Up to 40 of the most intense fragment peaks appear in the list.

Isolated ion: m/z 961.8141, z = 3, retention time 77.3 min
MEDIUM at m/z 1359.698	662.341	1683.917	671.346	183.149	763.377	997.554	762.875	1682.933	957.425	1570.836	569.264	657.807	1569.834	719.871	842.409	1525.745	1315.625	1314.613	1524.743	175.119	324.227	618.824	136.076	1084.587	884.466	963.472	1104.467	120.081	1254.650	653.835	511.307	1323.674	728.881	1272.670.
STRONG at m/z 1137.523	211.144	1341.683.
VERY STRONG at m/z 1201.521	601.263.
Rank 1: IIFHPEFLSSTSPLLPM[+15.9949]DYEEFVR (99%)
Modified residues: oxidation on M17 | Mass error: +0.1 ppm | Share of listed intensity explained: 90% | Bonds covered: 13 of 23 | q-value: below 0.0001
Annotation: 120.08 imm(F); 136.08 imm(Y); 175.12 y1+; 183.15 int PL-CO; 211.14 int PL; 324.23 int PLL; 511.31 b4+; 569.26 y9-CH4SO++; 601.26 y9++; 657.81 y10++; 671.35 b12-H2O++; 719.87 b13-H2O++; 728.88 b13++; 762.88 y12++; 763.38 y12++ 13C; 842.41 y6+; 884.47 b7+; 957.43 y7+; 997.55 b8+; 1084.59 b9+; 1104.47 y8+; 1137.52 y9-CH4SO+; 1201.52 y9+; 1254.65 b11-H2O+; 1272.67 b11+; 1314.61 y10+; 1315.63 y10+ 13C; 1341.68 b12-H2O+; 1359.70 b12+; 1524.74 y12+; 1525.75 y12+ 13C; 1569.83 b14+; 1570.84 b14+ 13C; 1682.93 b15+

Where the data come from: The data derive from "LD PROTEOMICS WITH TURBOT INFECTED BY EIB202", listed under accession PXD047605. Species sampled: Scophthalmus maximus. Sample details: material: liver lipid droplets; time: 48 hours post-injection; treatment: PBS injection (control). Digestion of the proteins employed trypsin. Acquisition: HCD on Q Exactive HF.